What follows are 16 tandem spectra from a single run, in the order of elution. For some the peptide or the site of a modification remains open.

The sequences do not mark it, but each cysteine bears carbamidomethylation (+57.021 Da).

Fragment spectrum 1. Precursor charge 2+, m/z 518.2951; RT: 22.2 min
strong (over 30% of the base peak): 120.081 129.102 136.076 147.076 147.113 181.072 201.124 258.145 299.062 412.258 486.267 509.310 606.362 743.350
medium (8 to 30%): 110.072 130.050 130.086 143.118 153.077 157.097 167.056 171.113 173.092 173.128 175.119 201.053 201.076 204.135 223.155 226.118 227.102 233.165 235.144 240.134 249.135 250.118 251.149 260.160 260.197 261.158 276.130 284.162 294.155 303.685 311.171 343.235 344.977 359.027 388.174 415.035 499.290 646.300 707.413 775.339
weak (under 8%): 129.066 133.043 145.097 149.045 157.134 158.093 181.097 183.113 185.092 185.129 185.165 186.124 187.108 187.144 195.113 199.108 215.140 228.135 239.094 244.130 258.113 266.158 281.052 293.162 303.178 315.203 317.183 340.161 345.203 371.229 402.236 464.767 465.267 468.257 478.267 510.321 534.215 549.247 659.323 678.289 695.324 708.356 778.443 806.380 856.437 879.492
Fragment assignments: y1 = 147.113, y3 = 315.203, y4 = 412.258, y5 = 509.310, y6 = 606.362, y6^2+ = 303.685, y7 = 707.413, y8 = 778.443, y9 = 879.492, b2 = 157.097, b3 = 258.145, y1-17 = 130.086, y2-17 = 201.124, y7-18^2+ = 345.203, b3-18 = 240.134, b4-18 = 311.171, a2 = 129.102
Proposed sequence: GVTATPPPPAK
Match confidence: 99%
Molecular formula: C47H78N12O14; Intensity explained: 32%; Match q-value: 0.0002; Protein match: Actin interacting protein 3-like C-terminal domain-containing protein (GEV33_006913, A0A8J6HJN3)

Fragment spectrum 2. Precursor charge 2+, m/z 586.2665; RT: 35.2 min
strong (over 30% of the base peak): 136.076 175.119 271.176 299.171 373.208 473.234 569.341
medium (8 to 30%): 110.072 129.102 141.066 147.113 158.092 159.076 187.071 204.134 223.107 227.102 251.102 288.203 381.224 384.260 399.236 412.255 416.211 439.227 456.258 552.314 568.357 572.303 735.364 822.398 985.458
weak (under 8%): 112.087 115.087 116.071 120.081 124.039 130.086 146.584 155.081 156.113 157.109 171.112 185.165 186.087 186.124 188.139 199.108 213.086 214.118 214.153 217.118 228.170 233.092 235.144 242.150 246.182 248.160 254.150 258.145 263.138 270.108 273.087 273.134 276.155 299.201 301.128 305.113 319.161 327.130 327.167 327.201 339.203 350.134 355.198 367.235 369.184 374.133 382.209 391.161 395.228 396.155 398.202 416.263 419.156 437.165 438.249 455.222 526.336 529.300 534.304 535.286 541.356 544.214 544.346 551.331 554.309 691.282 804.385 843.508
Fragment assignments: y1 = 147.113, y2 = 204.134, y3 = 319.161, y4 = 416.211, y5 = 473.234, y6 = 572.303, y7 = 735.364, y8 = 822.398, y9 = 985.458, b2 = 187.071, b3 = 350.134, b4 = 437.165, y1-18 = 129.102, y1-17 = 130.086, y2-18 = 186.124, y4-18 = 398.202, y5-18 = 455.222, y8-18 = 804.385, b4-18 = 419.156, a2 = 159.076, internal VGP = 254.150, internal GPD = 270.108, internal GPDG = 327.130, imm. Y = 136.076
Proposed sequence: GEYSYVGPDGK
Match confidence: 99%
Molecular formula: C52H74N12O19; Intensity explained: 33%; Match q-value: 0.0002; Protein match: Uncharacterized protein (GEV33_010524, A0A8J6HDV0)

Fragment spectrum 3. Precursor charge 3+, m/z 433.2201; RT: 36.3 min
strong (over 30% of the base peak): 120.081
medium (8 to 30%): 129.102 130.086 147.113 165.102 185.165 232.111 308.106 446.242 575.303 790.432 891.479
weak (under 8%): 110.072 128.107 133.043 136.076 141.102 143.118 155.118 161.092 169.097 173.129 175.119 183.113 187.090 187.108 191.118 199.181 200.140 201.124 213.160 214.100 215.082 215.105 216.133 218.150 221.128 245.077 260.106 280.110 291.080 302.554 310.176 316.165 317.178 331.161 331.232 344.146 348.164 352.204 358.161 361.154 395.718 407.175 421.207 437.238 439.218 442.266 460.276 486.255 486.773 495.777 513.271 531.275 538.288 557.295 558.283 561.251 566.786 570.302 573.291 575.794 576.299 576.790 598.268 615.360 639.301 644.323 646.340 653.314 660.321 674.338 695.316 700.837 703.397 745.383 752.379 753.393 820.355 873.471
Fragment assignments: y1 = 147.113, y2 = 218.150, y3 = 331.232, y4 = 460.276, y5 = 575.303, y6 = 703.397, y6^2+ = 352.204, y7 = 790.432, y7^2+ = 395.718, y8 = 891.479, y8^2+ = 446.242, y9^2+ = 495.777, y10^2+ = 575.794, b2 = 308.106, b3 = 407.175, y1-18 = 129.102, y1-17 = 130.086, y2-18 = 200.140, y2-17 = 201.124, y4-18 = 442.266, y5-18 = 557.295, y5-17 = 558.283, y8-18 = 873.471, y8-18^2+ = 437.238, y9-18^2+ = 486.773, y10-18^2+ = 566.786, a2 = 280.110, internal SK = 216.133, internal CV-28 = 232.111, internal DE = 245.077, internal CV = 260.106, internal SKD = 331.161, internal DEL = 358.161, internal CVT = 361.154, internal KDEL = 486.255, imm. F = 120.081, imm. C(cam) = 133.043, y10^2+ isotope = 576.299
Proposed sequence: FCVTSKDELAK
Match confidence: 99%
Molecular formula: C56H92N14O19S; Intensity explained: 68%; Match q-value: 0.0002; Protein match: Transferrin-like domain-containing protein (GEV33_008718, A0A8J6LC27)

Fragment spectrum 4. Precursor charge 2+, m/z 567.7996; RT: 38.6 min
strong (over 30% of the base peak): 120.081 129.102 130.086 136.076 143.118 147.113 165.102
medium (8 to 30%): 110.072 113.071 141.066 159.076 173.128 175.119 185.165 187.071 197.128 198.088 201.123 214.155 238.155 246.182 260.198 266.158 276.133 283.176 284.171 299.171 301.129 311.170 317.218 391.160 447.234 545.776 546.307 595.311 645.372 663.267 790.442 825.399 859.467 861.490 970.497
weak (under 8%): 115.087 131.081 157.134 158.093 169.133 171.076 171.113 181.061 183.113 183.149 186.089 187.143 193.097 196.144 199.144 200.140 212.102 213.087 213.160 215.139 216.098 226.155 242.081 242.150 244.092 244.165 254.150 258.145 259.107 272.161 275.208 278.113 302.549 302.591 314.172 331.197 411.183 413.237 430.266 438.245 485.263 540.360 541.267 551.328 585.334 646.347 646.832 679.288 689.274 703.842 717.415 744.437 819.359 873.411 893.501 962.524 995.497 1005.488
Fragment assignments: y1 = 147.113, y2 = 284.171, y3 = 447.234, y4 = 546.307, y5 = 645.372, y6 = 744.437, y7 = 859.467, b2 = 276.133, b3 = 391.160, y1-18 = 129.102, y1-17 = 130.086, y8-18^2+ = 485.263, b2-17 = 259.107, internal DVV = 314.172, internal DVVV = 413.237, imm. H = 110.072, imm. F = 120.081, imm. Y = 136.076
Proposed sequence: FQDVVVYHK
Match confidence: 99%
Molecular formula: C54H79N13O14; Intensity explained: 41%; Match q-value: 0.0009; Protein match: Uncharacterized protein (GEV33_011200, A0A8J6HC23)

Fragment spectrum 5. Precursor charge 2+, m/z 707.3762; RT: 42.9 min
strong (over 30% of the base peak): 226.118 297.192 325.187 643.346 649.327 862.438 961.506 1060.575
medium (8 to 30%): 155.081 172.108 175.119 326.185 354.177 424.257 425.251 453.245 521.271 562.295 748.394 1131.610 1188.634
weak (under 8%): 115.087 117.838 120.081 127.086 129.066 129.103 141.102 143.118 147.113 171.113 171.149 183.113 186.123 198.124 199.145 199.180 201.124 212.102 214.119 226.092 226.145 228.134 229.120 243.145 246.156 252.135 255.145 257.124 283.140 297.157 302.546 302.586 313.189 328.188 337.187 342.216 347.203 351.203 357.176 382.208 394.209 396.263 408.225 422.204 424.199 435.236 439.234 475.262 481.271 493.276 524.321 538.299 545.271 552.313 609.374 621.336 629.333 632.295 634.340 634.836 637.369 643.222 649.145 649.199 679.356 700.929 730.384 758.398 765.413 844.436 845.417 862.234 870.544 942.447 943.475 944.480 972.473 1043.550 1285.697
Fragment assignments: y1 = 175.119, y2 = 246.156, y3 = 347.203, y4 = 475.262, y5 = 562.295, y6 = 649.327, y7 = 748.394, y8 = 862.438, y9 = 961.506, y10 = 1060.575, y11 = 1131.610, y12 = 1188.634, y13^2+ = 643.346, b2 = 129.066, b3 = 226.118, b4 = 283.140, b5 = 354.177, b6 = 453.245, b7 = 552.313, y5-17 = 545.271, y6-17 = 632.295, y7-18 = 730.384, y8-17 = 845.417, y9-17 = 944.480, y10-17 = 1043.550, y13-18^2+ = 634.340, y13-17^2+ = 634.836, b6-18 = 435.236, a3 = 198.124, a4 = 255.145, a5 = 326.185, a6 = 425.251, a7 = 524.321, internal PG-28 = 127.086, internal AV-28 = 143.118, internal PG = 155.081, internal AV = 171.113, internal VV-28 = 171.149, internal VN-28 = 186.123, internal VV = 199.145, internal VN = 214.119, internal GAV = 228.134, internal APGA = 297.157, internal VVN = 313.189, internal PGAV = 325.187, internal PGAVV = 424.257, internal PGAVVN = 538.299
Proposed sequence: GAPGAVVNVSSQTAR
Match confidence: 99%
Molecular formula: C58H100N20O21; Intensity explained: 81%; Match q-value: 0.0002; Protein match: Death domain-containing protein (GEV33_011212, A0A8J6L931)

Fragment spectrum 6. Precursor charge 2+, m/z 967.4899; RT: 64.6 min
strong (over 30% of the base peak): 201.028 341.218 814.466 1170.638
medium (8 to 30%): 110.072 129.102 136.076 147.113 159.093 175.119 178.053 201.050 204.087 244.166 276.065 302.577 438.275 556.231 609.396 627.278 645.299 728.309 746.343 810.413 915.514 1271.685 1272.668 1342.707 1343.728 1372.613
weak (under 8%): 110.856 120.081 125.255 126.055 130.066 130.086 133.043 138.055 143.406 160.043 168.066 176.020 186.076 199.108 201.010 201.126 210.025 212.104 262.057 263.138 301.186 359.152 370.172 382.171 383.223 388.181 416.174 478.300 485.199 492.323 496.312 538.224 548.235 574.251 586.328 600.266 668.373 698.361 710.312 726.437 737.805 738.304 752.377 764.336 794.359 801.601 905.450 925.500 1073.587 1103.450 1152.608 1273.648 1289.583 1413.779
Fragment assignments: y1 = 147.113, y8 = 814.466, y9 = 915.514, y11 = 1073.587, y12 = 1170.638, y13 = 1271.685, y14 = 1342.707, b9 = 764.336, y1-18 = 129.102, y1-17 = 130.086, y2-17 = 201.126, b4-18 = 359.152, b5-18 = 416.174, b7-18 = 574.251
Proposed sequence: SSTTGSAATPSATPSGLELAK
Match confidence: 90%
Molecular formula: C80H136N22O33; Intensity explained: 28%; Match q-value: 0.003; Protein match: Protein lingerer (GEV33_013963, A0A8J6H6L8)

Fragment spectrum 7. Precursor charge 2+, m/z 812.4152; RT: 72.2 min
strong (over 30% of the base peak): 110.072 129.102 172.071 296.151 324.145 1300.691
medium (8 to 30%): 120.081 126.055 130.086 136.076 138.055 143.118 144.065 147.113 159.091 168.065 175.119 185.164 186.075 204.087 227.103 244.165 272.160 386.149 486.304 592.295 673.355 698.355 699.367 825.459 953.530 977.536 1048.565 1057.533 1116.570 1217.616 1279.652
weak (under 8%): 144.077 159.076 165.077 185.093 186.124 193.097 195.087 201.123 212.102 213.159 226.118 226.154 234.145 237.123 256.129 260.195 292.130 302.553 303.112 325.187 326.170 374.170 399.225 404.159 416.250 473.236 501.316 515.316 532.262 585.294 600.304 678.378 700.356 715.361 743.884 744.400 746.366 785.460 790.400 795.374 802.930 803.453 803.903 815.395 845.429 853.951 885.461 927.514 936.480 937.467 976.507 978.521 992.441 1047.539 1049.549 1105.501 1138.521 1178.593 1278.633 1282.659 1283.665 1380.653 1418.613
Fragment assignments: y1 = 147.113, y2 = 244.165, y5 = 486.304, y7 = 715.361, y9 = 927.514, y12 = 1300.691, y13^2+ = 743.884, b2 = 324.145, b9 = 1138.521, b12 = 1380.653, y1-18 = 129.102, y1-17 = 130.086, y2-18 = 226.154, y7-17 = 698.355, y12-18 = 1282.659, y12-17 = 1283.665, a2 = 296.151, p-17^2+ = 803.903, internal PFE = 374.170, internal PFEV = 473.236, imm. H = 110.072, imm. F = 120.081, imm. W = 159.091
Proposed sequence: HWPFEVLNDGGKPK
Match confidence: 99%
Molecular formula: C76H110N20O20; Intensity explained: 43%; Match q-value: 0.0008; Protein match: Heat shock 70 kDa protein cognate 4 (GEV33_012327, A0A8J6H9Z3)

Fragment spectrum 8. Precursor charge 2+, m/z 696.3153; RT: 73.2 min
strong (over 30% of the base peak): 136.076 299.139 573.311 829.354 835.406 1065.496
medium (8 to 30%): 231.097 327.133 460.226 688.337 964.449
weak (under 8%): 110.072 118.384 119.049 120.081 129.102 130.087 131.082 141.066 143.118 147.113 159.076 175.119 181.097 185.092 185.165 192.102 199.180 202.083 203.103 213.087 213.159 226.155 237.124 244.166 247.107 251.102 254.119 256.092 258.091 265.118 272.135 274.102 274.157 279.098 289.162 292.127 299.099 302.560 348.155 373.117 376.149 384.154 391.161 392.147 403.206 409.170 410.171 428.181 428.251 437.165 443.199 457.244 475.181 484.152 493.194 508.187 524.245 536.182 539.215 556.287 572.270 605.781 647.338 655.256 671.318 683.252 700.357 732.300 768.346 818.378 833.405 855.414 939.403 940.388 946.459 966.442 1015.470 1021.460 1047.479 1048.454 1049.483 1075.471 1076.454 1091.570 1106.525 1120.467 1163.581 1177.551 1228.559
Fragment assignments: y1 = 175.119, y2 = 289.162, y3 = 403.206, y4 = 460.226, y5 = 573.311, y6 = 688.337, y7 = 835.406, y8 = 964.449, y9 = 1065.496, y10 = 1228.559, b2 = 327.133, b3 = 428.181, y2-17 = 272.135, y4-17 = 443.199, y5-17 = 556.287, y7-17 = 818.378, y9-18 = 1047.479, y9-18^2+ = 524.245, y10-18^2+ = 605.781, b3-18 = 410.171, b4-18 = 539.215, a2 = 299.139, internal TE-28 = 203.103, internal TE-18 = 213.087, internal TE = 231.097, internal YT-28 = 237.124, internal YT-18 = 247.107, internal YT = 265.118, internal EFD = 392.147, internal TEFD = 493.194, imm. F = 120.081, imm. Y = 136.076
Proposed sequence: YYTEFDLGNNR
Match confidence: 99%
Molecular formula: C62H86N16O21; Intensity explained: 67%; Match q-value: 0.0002

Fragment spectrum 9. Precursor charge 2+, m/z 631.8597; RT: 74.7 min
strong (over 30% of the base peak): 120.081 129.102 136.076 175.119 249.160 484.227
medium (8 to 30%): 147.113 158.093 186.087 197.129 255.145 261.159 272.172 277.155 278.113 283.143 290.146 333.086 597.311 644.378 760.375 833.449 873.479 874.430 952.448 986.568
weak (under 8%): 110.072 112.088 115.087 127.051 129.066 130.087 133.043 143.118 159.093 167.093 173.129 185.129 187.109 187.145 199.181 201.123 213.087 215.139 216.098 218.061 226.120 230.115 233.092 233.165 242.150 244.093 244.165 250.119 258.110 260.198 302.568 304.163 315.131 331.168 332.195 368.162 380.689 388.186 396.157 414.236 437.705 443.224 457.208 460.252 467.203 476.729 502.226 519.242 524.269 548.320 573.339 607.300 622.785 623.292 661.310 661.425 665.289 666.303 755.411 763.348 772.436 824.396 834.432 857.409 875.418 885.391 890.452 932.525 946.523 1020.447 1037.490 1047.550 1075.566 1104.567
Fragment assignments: y1 = 147.113, y3 = 332.195, y4 = 460.252, y5 = 573.339, y6 = 644.378, y7 = 772.436, y8 = 873.479, y9 = 986.568, b2 = 277.155, y1-18 = 129.102, y1-17 = 130.087, y2-17 = 201.123, y4-17 = 443.224, y7-17 = 755.411, a2 = 249.160, internal ITQA = 414.236, imm. Y = 136.076
Proposed sequence: LYITQALQNAK
Match confidence: 99%
Molecular formula: C57H95N15O17; Intensity explained: 32%; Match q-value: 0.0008; Protein match: Eukaryotic translation initiation factor 3 subunit H (GEV33_011822, A0A8J6HAS0)

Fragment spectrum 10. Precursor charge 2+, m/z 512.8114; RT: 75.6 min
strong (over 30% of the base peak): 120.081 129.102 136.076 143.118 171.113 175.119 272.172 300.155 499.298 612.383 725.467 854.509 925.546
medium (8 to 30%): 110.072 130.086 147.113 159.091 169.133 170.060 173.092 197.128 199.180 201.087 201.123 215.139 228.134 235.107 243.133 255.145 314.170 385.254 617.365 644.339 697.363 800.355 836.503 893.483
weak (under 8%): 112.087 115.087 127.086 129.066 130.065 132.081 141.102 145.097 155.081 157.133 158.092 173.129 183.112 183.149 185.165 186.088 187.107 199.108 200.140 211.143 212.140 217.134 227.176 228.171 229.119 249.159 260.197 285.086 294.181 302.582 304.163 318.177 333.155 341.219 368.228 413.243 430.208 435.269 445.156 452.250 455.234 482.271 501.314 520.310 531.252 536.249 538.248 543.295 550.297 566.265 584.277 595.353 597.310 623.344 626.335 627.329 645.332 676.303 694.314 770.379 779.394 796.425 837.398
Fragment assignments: y1 = 175.119, y2 = 272.172, y3 = 385.254, y4 = 499.298, y5 = 612.383, y6 = 725.467, y7 = 854.509, y8 = 925.546, b2 = 171.113, b3 = 300.155, b4 = 413.243, y1-17 = 158.092, y2-17 = 255.145, y3-17 = 368.228, y4-17 = 482.271, y5-17 = 595.353, y7-18 = 836.503, b6-17 = 623.344, a2 = 143.118, internal AE-28 = 173.092, internal LP-28 = 183.149, internal IL-28 = 199.180, internal LN-28 = 200.140, internal AE = 201.087, internal LP = 211.143, internal EI-28 = 215.139, internal IL = 227.176, internal LN = 228.134, internal EI = 243.133, internal AEI = 314.170, internal ILN = 341.219, imm. R-17 = 112.087
Proposed sequence: VAEILNLPR
Match confidence: 99%
Molecular formula: C46H81N13O13; Intensity explained: 60%; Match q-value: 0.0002; Protein match: Chromo domain-containing protein (GEV33_003159, A0A8J6HQ97)

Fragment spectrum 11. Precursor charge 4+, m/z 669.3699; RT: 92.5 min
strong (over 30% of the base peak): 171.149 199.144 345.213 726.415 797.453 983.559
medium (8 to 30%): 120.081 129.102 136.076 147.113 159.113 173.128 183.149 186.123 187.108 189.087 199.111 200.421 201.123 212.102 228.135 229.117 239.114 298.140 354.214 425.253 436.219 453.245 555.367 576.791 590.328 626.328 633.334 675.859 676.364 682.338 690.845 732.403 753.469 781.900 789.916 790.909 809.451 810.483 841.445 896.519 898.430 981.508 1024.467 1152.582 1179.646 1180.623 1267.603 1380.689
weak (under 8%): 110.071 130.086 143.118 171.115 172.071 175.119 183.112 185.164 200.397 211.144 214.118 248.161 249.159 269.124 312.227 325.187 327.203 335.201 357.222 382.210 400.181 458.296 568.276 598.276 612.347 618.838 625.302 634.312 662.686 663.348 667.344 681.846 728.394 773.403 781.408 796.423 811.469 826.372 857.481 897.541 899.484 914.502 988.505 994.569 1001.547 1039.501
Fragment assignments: y1 = 147.113, y2 = 248.161, y3 = 345.213, y4 = 458.296, y6^2+ = 335.201, y7 = 726.415, y8 = 797.453, y9 = 896.519, y10 = 983.559, b2 = 199.144, b3 = 312.227, b7 = 753.469, b8 = 810.483, b10 = 994.569, b12 = 1179.646, b12^2+ = 590.328, b13^2+ = 618.838, b14^2+ = 675.859, b15^2+ = 732.403, b16^2+ = 789.916, y1-18 = 129.102, y1-17 = 130.086, y3-18 = 327.203, b14-17^2+ = 667.344, b16-17^2+ = 781.408, a2 = 171.149, internal VA-28 = 143.118, internal SV-28 = 159.113, internal VA = 171.115, internal GN = 172.071, internal IS-28 = 173.128, internal IS-18 = 183.112, internal IP-28 = 183.149, internal SV = 187.108, internal IS = 201.123, internal IP = 211.144, internal PN = 212.102, internal NL = 228.135, internal LD = 229.117, internal GPN = 269.124, internal PNI = 325.187, internal ISR = 357.222, internal GPNI = 382.210, internal GNLD = 400.181, b14^2+ isotope = 676.364
Proposed sequence: VVISRPTGPSGQGNLDISVAGPNIPTK
Match confidence: 99%
Molecular formula: C116H196N34O38; Intensity explained: 63%; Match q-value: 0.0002

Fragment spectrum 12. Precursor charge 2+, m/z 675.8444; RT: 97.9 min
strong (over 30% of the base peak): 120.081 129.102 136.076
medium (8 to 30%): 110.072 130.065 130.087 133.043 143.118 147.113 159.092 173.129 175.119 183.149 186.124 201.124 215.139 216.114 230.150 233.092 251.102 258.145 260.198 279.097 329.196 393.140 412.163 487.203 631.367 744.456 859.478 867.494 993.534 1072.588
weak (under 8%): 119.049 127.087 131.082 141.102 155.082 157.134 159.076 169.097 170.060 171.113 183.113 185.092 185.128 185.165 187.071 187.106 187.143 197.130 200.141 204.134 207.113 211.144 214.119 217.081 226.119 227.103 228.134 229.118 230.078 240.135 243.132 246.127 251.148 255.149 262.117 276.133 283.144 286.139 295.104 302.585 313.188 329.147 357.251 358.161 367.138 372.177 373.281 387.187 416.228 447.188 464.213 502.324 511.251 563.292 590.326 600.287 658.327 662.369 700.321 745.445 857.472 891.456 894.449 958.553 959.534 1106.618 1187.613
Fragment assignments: y1 = 147.113, y2 = 260.198, y3 = 373.281, y4 = 502.324, y5 = 631.367, y6 = 744.456, y7 = 859.478, y8 = 958.553, y9 = 1072.588, y10 = 1187.613, b2 = 279.097, b3 = 393.140, y1-18 = 129.102, y1-17 = 130.087, a2 = 251.102, internal DNV = 329.147, internal DLE = 358.161, internal LEE = 372.177, internal DLEE = 487.203, imm. Y = 136.076
Proposed sequence: YDNVDLEEIIK
Match confidence: 50%
Also possible: YDNVDLEEILK (prob. 50%)
Mass alone cannot separate the I and L versions.

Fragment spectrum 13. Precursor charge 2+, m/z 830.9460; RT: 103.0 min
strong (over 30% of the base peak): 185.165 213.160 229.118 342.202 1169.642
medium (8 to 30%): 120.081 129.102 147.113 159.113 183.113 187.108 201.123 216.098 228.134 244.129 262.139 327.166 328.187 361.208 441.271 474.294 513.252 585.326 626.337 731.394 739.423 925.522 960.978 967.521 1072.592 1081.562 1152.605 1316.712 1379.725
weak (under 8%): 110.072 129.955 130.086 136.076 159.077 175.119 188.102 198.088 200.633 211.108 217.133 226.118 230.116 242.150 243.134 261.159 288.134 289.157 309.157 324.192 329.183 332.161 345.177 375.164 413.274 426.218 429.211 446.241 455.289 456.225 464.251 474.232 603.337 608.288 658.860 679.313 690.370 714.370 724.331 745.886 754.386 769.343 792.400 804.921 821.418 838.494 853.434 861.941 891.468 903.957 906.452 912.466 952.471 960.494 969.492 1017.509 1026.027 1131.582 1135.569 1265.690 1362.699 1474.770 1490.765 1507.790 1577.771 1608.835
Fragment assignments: y1 = 175.119, y3 = 426.218, y4 = 513.252, y5 = 626.337, y6 = 739.423, y7 = 838.494, y8 = 925.522, y9 = 1072.592, y10 = 1169.642, y10^2+ = 585.326, y11 = 1316.712, y11^2+ = 658.860, y13 = 1474.770, b2 = 187.108, b3 = 244.129, b4 = 345.177, y10-17 = 1152.605, b3-18 = 226.118, b4-18 = 327.166, b5-18 = 474.232, a2 = 159.113, internal PFS = 332.161, internal SVIL = 413.274, imm. H = 110.072, imm. F = 120.081
Proposed sequence: SVGTFPFSVILSHNR
Match confidence: 99%
Molecular formula: C76H117N21O21; Intensity explained: 29%; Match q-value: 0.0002; Protein match: Uncharacterized protein (GEV33_013483, A0A8J6H768)
Further peaks fit a co-eluting peptide: IVEVLNTNTQNLANHVQEIVDK [z=3] - y1 = 147.113, b2 = 213.160, y2 = 262.139, b3 = 342.202, y3 = 361.208, b4 = 441.271, y4 = 474.294, y5 = 603.337, y6 = 731.394, y8 = 967.521, y9 = 1081.562, y11 = 1265.690, y12 = 1379.725, y13 = 1507.790, y14 = 1608.835

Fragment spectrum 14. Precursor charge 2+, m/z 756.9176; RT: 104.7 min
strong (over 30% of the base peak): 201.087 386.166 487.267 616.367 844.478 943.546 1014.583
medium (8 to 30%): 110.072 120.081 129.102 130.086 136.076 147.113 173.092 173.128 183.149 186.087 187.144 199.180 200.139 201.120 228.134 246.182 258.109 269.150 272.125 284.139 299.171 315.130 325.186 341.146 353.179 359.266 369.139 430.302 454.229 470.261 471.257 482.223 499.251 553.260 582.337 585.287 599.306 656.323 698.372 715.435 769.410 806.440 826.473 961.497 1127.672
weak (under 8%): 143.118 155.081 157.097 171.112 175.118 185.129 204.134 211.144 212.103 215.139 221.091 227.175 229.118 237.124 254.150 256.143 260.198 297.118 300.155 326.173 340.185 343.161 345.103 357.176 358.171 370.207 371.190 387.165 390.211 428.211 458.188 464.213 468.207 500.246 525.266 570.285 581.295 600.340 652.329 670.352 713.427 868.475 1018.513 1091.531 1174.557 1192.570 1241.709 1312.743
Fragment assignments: y1 = 147.113, y2 = 246.182, y3 = 359.266, y4 = 430.302, y6 = 616.367, y7 = 715.435, y8 = 844.478, y9 = 943.546, y10 = 1014.583, y11 = 1127.672, y12 = 1241.709, y13 = 1312.743, b2 = 201.087, b3 = 272.125, b4 = 386.166, b5 = 499.251, b6 = 570.285, y1-18 = 129.102, y1-17 = 130.086, y8-18 = 826.473, b4-17 = 369.139, b5-17 = 482.223, b6-17 = 553.260, b7-17 = 652.329, a2 = 173.092, a4 = 358.171, a5 = 471.257, internal AV-28 = 143.118, internal VG = 157.097, internal AV = 171.112, internal IA = 185.129, internal AN = 186.087, internal NI-28 = 200.139, internal NI = 228.134, internal VE = 229.118, internal GEA = 258.109, internal EAN-18 = 297.118, internal ANI = 299.171, internal AVE = 300.155, internal EAN = 315.130, internal VGEA = 357.176, internal ANIA = 370.207, internal GEAL = 371.190, internal EANI = 428.211
Proposed sequence: AEANIAVEVGEALVK
Match confidence: 99%
Molecular formula: C66H113N17O23; Intensity explained: 59%; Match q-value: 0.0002; Protein match: Ubiquitin-protein ligase E3C (GEV33_012392, A0A8J6L867)

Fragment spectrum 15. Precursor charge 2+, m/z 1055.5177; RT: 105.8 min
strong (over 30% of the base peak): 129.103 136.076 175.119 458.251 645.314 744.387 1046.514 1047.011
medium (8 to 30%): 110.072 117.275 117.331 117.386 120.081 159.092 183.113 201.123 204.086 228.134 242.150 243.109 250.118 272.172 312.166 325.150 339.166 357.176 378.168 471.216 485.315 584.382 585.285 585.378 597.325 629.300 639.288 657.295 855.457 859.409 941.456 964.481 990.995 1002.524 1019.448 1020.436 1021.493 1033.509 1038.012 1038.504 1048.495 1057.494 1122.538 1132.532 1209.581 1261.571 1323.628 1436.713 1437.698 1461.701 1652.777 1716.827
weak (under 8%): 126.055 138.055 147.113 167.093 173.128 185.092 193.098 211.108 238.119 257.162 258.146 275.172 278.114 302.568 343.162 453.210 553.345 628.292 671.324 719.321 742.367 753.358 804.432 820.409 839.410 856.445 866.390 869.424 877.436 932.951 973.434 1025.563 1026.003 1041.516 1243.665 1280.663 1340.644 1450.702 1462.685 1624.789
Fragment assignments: y1 = 175.119, y3 = 458.251, y11 = 1340.644, y13^2+ = 820.409, y14^2+ = 877.436, y15^2+ = 941.456, y16^2+ = 990.995, b3 = 357.176, b4 = 471.216, b5 = 657.295, b14 = 1652.777, y4-17 = 597.325, y5-17 = 744.387, y7-17 = 964.481, y8-17 = 1021.493, y9-17 = 1122.538, y10-17 = 1209.581, y11-17 = 1323.628, y12-17 = 1436.713, y15-17^2+ = 932.951, b2-18 = 211.108, b3-18 = 339.166, b4-18 = 453.210, b5-18 = 639.288, b6-17 = 753.358, a2 = 201.123, a5 = 629.300, a14 = 1624.789, p-18^2+ = 1046.514, p-17^2+ = 1047.011, internal VQ = 228.134, internal QN = 243.109, internal GGY = 278.114, imm. F = 120.081, imm. Y = 136.076, imm. W = 159.092
Proposed sequence: EVQNWLNSTGGYFRPWR
Match confidence: 99%
Molecular formula: C97H136N28O26; Intensity explained: 46%; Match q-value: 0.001; Protein match: Uncharacterized protein (GEV33_004756, A0A8J6HFV5)

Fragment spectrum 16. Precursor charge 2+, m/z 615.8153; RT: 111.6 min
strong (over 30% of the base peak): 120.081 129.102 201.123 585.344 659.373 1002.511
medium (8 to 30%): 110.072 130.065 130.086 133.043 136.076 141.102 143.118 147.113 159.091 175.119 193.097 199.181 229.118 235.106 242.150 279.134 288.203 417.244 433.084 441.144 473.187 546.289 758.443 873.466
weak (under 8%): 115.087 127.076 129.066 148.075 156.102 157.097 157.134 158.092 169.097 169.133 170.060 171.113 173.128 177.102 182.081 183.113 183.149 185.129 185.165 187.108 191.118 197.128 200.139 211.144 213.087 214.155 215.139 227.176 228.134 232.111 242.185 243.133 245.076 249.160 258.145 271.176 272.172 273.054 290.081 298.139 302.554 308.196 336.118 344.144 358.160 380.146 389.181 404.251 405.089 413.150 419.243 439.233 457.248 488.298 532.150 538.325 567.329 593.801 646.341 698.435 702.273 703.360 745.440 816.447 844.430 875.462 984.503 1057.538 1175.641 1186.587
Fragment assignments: y1 = 175.119, y2 = 288.203, y3 = 417.244, y4 = 546.289, y5 = 659.373, y6 = 758.443, y7 = 873.466, y8 = 1002.511, b2 = 229.118, b3 = 358.160, b4 = 473.187, y1-17 = 158.092, y2-17 = 271.176, y8-18 = 984.503, a2 = 201.123, internal EDV = 344.144
Proposed sequence: DIEDVLEEIR
Match confidence: 99%
Molecular formula: C52H87N13O21; Intensity explained: 36%; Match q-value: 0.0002; Protein match: PROP1-like PPR domain-containing protein (GEV33_011739, A0A8J6HAF0)

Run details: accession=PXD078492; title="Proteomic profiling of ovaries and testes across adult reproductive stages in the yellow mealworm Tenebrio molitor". The sample analysed here came from Tenebrio molitor. Experimental condition: material: ovary; time: 1 days post-eclosion. Enzymatic digestion was performed using trypsin. Which instrument and fragmentation? Q Exactive HF and HCD.